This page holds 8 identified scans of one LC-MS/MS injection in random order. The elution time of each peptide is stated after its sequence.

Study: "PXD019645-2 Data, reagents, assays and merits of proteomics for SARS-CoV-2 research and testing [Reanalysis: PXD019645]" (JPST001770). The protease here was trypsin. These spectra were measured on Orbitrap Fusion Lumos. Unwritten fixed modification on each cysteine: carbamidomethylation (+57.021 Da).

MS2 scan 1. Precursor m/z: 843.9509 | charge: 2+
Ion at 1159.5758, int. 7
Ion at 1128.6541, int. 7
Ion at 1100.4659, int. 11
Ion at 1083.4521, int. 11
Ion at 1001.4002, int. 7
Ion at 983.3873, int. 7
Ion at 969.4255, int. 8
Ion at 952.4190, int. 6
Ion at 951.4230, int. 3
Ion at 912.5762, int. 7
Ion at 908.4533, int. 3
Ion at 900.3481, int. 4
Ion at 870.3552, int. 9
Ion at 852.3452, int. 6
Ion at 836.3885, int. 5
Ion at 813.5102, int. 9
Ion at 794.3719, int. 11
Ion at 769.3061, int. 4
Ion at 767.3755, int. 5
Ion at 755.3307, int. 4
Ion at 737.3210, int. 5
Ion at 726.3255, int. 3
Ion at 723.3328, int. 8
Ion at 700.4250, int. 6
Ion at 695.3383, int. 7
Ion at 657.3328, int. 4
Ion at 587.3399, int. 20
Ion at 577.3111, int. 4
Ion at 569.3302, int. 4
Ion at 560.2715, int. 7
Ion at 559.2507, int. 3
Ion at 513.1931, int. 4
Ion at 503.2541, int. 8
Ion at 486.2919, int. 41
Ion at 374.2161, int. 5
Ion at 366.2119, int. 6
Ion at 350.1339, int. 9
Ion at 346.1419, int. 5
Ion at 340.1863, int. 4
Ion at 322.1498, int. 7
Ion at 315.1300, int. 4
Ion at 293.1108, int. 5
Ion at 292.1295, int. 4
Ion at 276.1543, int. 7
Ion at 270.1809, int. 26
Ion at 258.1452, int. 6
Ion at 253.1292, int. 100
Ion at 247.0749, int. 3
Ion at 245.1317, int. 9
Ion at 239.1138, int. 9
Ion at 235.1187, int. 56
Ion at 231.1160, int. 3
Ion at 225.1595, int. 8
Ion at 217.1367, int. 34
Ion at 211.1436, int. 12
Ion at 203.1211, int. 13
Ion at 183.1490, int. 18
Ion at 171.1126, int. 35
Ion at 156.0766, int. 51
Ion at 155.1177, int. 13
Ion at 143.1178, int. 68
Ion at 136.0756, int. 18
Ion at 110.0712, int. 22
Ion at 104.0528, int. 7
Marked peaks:
y2: 276.1543
y4: 486.2919
y5: 587.3399
y6: 700.4250
y7: 813.5102
y8: 912.5762
y10: 1128.6541
b2: 245.1317
b5: 559.2507
y2-H2O: 258.1452
y5-H2O: 569.3302
a2: 217.1367
immonium M: 104.0528
Proposed peptide: MIENASEVLITPLEK
Est. probability: 0.99
tR = 13.4 min

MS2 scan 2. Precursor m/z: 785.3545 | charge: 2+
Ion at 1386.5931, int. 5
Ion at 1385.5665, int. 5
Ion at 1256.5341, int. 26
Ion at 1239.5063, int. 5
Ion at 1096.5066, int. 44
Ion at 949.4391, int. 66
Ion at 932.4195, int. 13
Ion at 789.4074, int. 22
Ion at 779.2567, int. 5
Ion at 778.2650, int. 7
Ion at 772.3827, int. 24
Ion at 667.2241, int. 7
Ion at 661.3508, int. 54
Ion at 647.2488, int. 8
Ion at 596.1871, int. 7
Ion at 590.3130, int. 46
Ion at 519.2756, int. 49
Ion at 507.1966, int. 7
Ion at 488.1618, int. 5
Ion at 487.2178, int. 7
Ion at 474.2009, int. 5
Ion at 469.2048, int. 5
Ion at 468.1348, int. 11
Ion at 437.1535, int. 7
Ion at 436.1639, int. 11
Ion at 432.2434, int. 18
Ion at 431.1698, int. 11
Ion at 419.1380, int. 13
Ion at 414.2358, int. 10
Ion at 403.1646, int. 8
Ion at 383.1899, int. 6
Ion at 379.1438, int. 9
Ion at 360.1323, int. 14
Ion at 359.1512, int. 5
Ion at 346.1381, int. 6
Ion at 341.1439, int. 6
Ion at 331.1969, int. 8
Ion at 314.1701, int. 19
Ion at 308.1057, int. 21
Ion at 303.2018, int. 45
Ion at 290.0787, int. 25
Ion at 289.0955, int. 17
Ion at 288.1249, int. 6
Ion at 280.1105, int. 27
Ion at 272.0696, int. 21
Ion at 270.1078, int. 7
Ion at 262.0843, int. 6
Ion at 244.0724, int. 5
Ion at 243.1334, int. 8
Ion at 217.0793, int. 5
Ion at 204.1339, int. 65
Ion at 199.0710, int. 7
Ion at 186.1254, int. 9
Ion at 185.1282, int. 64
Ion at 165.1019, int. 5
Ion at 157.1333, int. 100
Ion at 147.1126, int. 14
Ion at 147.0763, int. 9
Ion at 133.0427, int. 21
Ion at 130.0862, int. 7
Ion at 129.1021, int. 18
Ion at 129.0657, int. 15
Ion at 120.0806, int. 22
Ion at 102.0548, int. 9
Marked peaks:
y1: 147.1126
y2: 204.1339
y3: 303.2018
y4: 432.2434
y5: 519.2756
y6: 590.3130
y7: 661.3508
y8: 789.4074
y9: 949.4391
y10: 1096.5066
y11: 1256.5341
b2: 185.1282
b3: 314.1701
b4: 474.2009
y1-H2O: 129.1021
y1-NH3: 130.0862
y4-H2O: 414.2358
y8-NH3: 772.3827
y9-NH3: 932.4195
y11-NH3: 1239.5063
a2: 157.1333
internal SE-H2O: 199.0710
internal SE: 217.0793
internal LE: 243.1334
internal EC-CO: 262.0843
internal EC-H2O: 272.0696
internal CF-CO: 280.1105
internal CQ: 289.0955
internal EC: 290.0787
internal CF: 308.1057
internal CQA: 360.1323
internal LEC: 403.1646
internal CQAA: 431.1698
internal FCQ: 436.1639
internal CFC: 468.1348
immonium E: 102.0548
immonium F: 120.0806
immonium C(cam): 133.0427
Proposed peptide: ALECFCQAASEVGK
Est. probability: 0.99
tR = 9.7 min

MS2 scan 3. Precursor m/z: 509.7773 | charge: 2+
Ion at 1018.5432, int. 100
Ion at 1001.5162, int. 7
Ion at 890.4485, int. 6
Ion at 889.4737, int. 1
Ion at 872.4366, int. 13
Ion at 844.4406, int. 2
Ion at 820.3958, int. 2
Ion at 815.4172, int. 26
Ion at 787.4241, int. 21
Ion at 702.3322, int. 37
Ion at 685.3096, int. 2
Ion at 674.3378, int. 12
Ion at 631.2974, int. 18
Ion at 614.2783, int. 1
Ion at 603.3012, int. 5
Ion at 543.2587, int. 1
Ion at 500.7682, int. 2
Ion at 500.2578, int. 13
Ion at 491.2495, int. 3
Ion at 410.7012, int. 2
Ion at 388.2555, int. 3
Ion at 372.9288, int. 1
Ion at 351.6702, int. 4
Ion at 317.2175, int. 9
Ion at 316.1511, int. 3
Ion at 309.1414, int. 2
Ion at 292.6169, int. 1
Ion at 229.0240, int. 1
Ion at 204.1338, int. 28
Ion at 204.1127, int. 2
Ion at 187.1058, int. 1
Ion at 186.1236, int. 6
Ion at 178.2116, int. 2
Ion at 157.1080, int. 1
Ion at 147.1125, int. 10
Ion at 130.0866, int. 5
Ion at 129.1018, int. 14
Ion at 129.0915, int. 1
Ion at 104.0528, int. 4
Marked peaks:
y1: 147.1125
y2: 204.1338
y3: 317.2175
y4: 388.2555
b5: 500.2578
b6: 631.2974
b6++: 316.1511
b7: 702.3322
b7++: 351.6702
b8: 815.4172
b9: 872.4366
y1-H2O: 129.1018
y1-NH3: 130.0866
y2-H2O: 186.1236
y2-NH3: 187.1058
y9-H2O: 844.4406
b7-NH3: 685.3096
a6: 603.3012
a7: 674.3378
a8: 787.4241
precursor-H2O++: 500.7682
precursor: 1018.5432
immonium M: 104.0528
Proposed peptide: RAASNMALGK
Est. probability: 0.99
tR = 3.3 min

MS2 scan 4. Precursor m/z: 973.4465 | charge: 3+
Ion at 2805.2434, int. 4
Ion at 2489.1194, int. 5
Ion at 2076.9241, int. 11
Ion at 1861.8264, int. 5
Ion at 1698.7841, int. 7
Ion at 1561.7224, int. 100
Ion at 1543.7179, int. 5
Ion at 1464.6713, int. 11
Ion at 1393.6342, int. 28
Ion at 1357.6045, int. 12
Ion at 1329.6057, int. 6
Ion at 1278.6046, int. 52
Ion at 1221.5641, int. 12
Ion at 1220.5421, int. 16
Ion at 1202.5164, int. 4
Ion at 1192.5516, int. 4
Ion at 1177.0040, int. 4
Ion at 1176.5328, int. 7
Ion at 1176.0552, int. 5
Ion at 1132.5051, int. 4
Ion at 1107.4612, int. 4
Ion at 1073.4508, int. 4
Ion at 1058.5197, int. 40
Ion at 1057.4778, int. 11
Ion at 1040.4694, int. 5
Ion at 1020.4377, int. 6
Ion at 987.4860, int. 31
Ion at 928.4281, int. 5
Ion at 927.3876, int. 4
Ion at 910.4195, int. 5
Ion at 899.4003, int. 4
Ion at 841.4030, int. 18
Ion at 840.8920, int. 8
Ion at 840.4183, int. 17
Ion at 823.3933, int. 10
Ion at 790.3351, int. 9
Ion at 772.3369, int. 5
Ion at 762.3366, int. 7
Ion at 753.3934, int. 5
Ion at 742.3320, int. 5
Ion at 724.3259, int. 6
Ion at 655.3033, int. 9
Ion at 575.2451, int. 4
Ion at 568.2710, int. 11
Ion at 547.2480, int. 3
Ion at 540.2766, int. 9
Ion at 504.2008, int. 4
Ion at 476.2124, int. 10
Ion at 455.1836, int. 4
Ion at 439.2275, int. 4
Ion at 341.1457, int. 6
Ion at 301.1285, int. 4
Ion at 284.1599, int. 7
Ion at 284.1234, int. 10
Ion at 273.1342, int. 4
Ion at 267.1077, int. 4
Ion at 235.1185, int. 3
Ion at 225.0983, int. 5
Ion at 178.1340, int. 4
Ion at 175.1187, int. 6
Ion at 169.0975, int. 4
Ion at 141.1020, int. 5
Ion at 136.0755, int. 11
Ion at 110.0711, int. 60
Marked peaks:
y1: 175.1187
y3: 439.2275
y6: 753.3934
y7: 840.4183
y8: 987.4860
y9: 1058.5197
y11: 1278.6046
y12: 1393.6342
y13: 1464.6713
y14: 1561.7224
y15: 1698.7841
y16: 1861.8264
y20++: 1132.5051
y25: 2805.2434
b5: 568.2710
b6: 655.3033
b7: 742.3320
b8: 841.4030
b9: 928.4281
b10: 1057.4778
b11: 1220.5421
b12: 1357.6045
y14-H2O: 1543.7179
y15-H2O++: 840.8920
b3-H2O: 284.1599
b7-H2O: 724.3259
b8-H2O: 823.3933
b9-H2O: 910.4195
b11-H2O: 1202.5164
a5: 540.2766
a11: 1192.5516
a12: 1329.6057
internal PA-CO: 141.1020
internal PA: 169.0975
internal HS: 225.0983
internal HP: 235.1185
internal EH: 267.1077
internal YH-CO: 273.1342
internal PAD: 284.1234
internal YH: 301.1285
internal PADG: 341.1457
internal STEH: 455.1836
internal PADGYA: 575.2451
immonium H: 110.0711
immonium Y: 136.0755
Proposed peptide: LSTEHSSVSEYHPADGYAFSSNIYTR
Est. probability: 0.99
tR = 9.2 min

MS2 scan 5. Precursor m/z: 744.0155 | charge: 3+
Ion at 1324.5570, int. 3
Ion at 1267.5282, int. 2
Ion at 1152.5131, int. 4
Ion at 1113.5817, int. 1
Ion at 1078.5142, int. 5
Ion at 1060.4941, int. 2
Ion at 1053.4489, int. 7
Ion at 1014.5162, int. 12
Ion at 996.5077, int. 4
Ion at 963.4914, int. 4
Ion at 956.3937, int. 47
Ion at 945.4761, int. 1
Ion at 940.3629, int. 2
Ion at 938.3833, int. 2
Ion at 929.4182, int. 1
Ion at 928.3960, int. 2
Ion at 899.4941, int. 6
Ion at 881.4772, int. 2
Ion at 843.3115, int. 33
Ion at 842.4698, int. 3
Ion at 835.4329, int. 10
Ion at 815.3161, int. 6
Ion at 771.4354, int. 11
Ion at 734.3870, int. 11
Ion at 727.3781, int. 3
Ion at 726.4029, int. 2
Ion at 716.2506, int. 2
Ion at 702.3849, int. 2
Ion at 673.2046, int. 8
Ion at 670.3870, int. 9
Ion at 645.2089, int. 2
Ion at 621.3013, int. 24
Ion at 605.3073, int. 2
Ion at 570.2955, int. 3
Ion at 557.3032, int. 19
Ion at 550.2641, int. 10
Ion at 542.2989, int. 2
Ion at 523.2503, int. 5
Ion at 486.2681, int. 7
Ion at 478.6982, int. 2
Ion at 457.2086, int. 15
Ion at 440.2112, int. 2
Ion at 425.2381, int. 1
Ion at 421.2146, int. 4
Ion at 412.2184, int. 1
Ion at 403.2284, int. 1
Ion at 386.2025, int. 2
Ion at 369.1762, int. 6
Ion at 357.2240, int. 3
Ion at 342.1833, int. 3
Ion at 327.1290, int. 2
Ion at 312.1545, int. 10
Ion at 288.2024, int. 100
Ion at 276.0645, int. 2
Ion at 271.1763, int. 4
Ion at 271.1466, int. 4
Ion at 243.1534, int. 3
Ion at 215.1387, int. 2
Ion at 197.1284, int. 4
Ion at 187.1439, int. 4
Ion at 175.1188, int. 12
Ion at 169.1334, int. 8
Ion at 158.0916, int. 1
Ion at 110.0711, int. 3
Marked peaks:
y1: 175.1188
y4: 550.2641
y5: 621.3013
y6: 734.3870
y7: 835.4329
y9: 963.4914
y10: 1078.5142
b2: 276.0645
b5: 673.2046
b7: 843.3115
b8: 956.3937
b8++: 478.6982
b9: 1053.4489
b10: 1152.5131
b12: 1324.5570
y1-NH3: 158.0916
y3-CH4SO: 357.2240
y4-CH4SO: 486.2681
y5-CH4SO: 557.3032
y6-CH4SO: 670.3870
y7-CH4SO: 771.4354
y8-CH4SO: 842.4698
y9-CH4SO: 899.4941
y9-H2O: 945.4761
y10-CH4SO: 1014.5162
y11-CH4SO: 1113.5817
b8-H2O: 938.3833
a5: 645.2089
a7: 815.3161
a8: 928.3960
internal PV-CO: 169.1334
internal TL-CO: 187.1439
internal PV: 197.1284
internal TL: 215.1387
internal PVD: 312.1545
internal PVDG: 369.1762
internal LPVD: 425.2381
internal PVDGA: 440.2112
immonium H: 110.0711
Proposed peptide: DCMEHAVLPVDGATLAEVM(ox)R
Est. probability: 0.99
tR = 12.5 min

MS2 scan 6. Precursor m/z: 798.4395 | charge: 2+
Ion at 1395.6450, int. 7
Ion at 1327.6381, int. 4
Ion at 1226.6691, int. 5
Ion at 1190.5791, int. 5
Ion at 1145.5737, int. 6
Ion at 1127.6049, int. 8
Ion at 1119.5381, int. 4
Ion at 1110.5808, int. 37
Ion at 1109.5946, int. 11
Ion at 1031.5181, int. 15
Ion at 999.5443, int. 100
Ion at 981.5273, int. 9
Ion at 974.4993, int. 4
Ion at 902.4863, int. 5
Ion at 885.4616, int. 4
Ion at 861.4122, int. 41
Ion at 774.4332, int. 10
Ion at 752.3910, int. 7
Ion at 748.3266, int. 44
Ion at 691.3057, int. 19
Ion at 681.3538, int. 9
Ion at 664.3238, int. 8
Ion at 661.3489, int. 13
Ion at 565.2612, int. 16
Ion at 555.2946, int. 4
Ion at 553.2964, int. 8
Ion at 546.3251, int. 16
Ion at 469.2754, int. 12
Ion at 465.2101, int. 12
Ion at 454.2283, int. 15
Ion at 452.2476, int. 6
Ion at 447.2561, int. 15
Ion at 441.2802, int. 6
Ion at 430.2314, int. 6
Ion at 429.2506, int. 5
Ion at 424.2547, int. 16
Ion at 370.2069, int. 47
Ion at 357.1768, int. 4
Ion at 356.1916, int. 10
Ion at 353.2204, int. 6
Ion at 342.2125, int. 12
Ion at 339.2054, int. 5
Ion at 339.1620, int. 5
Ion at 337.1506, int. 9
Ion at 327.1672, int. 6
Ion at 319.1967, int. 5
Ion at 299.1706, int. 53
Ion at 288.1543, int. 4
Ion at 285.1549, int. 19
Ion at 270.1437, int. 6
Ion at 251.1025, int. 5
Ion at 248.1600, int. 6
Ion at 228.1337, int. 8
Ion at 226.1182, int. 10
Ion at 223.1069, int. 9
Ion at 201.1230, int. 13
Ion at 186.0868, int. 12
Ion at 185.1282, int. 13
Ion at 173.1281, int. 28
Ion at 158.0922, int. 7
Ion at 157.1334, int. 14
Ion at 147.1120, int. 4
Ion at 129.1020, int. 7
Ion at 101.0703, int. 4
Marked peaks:
y1: 147.1120
y2: 248.1600
y3: 319.1967
y4: 447.2561
y5: 546.3251
y6: 661.3489
y7: 774.4332
y8: 902.4863
y9: 999.5443
y10: 1127.6049
y11: 1226.6691
b2: 185.1282
b3: 299.1706
b4: 370.2069
b5: 469.2754
y1-H2O: 129.1020
y4-NH3: 430.2314
y8-NH3: 885.4616
y9-H2O: 981.5273
y10-H2O: 1109.5946
y10-NH3: 1110.5808
y10-H2O++: 555.2946
b5-NH3: 452.2476
a2: 157.1334
a4: 342.2125
a5: 441.2802
internal NA-CO: 158.0922
internal NA: 186.0868
internal QP: 226.1182
internal LN: 228.1337
internal NAV: 285.1549
internal QLD: 357.1768
internal PQLD: 454.2283
internal PQLDV: 553.2964
internal PQLDVQ: 681.3538
immonium Q: 101.0703
Proposed peptide: ALNAVQPQLDVQATK
Est. probability: 0.99
tR = 9.6 min

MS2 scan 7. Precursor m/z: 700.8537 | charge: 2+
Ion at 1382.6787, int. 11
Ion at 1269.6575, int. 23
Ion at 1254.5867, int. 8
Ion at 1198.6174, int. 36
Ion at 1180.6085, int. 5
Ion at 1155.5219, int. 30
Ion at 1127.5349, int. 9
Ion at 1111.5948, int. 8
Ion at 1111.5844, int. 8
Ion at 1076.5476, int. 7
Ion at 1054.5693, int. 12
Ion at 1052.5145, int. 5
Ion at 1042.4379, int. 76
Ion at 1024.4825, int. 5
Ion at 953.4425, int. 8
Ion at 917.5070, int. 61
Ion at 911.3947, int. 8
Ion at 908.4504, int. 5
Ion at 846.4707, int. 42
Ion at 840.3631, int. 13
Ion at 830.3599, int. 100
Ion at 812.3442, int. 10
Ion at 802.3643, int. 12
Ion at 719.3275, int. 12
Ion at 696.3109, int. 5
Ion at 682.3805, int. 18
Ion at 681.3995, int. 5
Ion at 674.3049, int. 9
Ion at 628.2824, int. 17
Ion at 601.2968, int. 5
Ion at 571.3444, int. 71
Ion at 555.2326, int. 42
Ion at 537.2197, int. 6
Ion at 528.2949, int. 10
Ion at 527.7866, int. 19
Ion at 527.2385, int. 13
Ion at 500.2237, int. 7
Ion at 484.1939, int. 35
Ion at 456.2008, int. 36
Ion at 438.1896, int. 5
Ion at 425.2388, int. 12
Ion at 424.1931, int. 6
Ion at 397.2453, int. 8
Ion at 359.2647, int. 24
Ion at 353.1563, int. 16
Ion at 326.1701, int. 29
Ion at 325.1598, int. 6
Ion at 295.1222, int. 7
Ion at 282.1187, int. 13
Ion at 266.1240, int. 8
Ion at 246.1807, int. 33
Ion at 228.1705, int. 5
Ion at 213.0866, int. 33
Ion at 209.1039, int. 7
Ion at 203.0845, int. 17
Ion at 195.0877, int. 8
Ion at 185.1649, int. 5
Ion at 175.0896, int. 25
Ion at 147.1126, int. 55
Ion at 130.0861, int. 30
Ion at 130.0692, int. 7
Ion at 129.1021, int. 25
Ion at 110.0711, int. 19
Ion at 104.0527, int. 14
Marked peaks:
y1: 147.1126
y2: 246.1807
y3: 359.2647
y5: 571.3444
y7: 846.4707
y8: 917.5070
y9: 1054.5693
y9++: 527.7866
y10: 1111.5844
y11: 1198.6174
y12: 1269.6575
b2: 203.0845
b5: 484.1939
b6: 555.2326
b8: 830.3599
b10: 1042.4379
b11: 1155.5219
b12: 1254.5867
y1-H2O: 129.1021
y1-NH3: 130.0861
y2-H2O: 228.1705
y6-NH3: 682.3805
y11-H2O: 1180.6085
b6-H2O: 537.2197
b8-H2O: 812.3442
a2: 175.0896
a5: 456.2008
a6: 527.2385
a8: 802.3643
a11: 1127.5349
internal GH: 195.0877
internal HA: 209.1039
internal PD: 213.0866
internal GHA: 266.1240
internal SGH: 282.1187
internal PDL: 326.1701
internal ASGH: 353.1563
internal PDLV: 425.2388
immonium M: 104.0527
immonium H: 110.0711
Proposed peptide: MASGHAFQPDLVK
Est. probability: 0.99
tR = 7.3 min

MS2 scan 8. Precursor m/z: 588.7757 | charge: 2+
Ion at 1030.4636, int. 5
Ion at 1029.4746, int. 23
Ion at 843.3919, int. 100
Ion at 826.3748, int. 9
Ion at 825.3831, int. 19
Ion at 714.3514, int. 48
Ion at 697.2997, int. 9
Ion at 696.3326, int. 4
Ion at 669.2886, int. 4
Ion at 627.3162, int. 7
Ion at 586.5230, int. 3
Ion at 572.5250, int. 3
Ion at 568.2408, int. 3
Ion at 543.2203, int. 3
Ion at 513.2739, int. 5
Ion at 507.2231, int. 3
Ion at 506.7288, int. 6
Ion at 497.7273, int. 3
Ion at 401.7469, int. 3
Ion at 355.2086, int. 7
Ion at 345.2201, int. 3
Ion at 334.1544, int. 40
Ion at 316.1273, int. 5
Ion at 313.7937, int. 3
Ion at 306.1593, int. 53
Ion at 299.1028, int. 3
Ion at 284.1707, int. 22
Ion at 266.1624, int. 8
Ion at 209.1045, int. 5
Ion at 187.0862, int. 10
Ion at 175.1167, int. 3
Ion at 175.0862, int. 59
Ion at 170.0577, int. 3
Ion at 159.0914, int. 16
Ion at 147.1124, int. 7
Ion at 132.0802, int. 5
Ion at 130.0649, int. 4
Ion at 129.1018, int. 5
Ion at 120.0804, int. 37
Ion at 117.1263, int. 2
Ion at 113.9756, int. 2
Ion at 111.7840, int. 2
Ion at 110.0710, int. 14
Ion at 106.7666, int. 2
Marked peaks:
y1: 147.1124
y2: 284.1707
y3: 355.2086
y5: 513.2739
y6: 627.3162
y7: 714.3514
y8: 843.3919
y9: 1029.4746
b2: 334.1544
y1-H2O: 129.1018
y2-H2O: 266.1624
y8-H2O: 825.3831
y9-NH3++: 506.7288
a2: 306.1593
internal AH: 209.1045
internal WE: 316.1273
immonium H: 110.0710
immonium F: 120.0804
immonium W: 159.0914
Proposed peptide: FWESNSAAHK
Est. probability: 0.99
tR = 4.5 min